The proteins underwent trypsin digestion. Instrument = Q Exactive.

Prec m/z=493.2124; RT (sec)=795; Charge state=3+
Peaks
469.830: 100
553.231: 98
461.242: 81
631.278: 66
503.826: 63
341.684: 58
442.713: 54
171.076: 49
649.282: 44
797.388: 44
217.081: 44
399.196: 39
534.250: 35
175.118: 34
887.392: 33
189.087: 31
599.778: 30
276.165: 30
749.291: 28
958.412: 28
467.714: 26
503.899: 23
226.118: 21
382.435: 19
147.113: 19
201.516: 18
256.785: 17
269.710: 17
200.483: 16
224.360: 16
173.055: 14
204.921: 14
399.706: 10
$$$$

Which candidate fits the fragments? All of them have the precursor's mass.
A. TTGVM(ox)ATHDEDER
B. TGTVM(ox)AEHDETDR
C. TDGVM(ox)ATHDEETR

Final answer: C, TDGVM(ox)ATHDEETR. For the b and y ions, the match counts are 1 for A, 2 for B and 9 for C.

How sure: 0.99
What each peak is:
y9^2	553.231
y11^2	631.278
y5	649.282
b2	217.081
y4	534.250
y1	175.118
y7	887.392
a2	189.087
y2	276.165
y8	958.412